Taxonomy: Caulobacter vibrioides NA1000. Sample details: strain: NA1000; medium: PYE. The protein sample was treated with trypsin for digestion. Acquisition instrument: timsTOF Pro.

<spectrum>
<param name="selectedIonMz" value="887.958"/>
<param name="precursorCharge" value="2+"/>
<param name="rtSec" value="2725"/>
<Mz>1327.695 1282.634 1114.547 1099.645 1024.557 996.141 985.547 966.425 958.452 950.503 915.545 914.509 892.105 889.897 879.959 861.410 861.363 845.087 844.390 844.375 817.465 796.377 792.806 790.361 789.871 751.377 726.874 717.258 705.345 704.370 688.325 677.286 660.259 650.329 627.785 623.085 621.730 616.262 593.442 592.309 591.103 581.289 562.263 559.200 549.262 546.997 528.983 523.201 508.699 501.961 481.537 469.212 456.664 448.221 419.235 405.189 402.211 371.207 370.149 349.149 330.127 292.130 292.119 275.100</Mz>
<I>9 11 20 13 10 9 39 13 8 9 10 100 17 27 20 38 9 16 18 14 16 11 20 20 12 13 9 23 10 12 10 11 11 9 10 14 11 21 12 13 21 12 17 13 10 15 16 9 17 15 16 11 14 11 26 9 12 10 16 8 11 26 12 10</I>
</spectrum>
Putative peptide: YQGVNDLAPGVEIFPR
Reliability: almost certain
PTMs: none | Elemental formula: C81H123N21O24 | Calculated monoisotopic mass: 1773.9050 Da | Share of listed intensity explained: 40% | Bonds covered: 10 of 15 | Source protein: 2-oxoacid ferredoxin oxidoreductase Vor (vor, A0A0H3CCR2) | Location: 571-586 | Protein's organism: Caulobacter vibrioides | Neutral mass: 1773.901 Da | Order not shown by the fragments: Y1-Q2, G10-V11, E12-I13, F14-R16
Peak labels:
mz,ion
275.100,b2-NH3
292.130,b2
349.149,b3
402.211,y3-NH3
419.235,y3
448.221,b4
562.263,b5
660.259,b6-NH3
677.286,b6
790.361,b7
817.465,y7
844.390,b8-NH3
861.410,b8
914.509,y8
958.452,b9
985.547,y9
1114.547,b11
1327.695,y12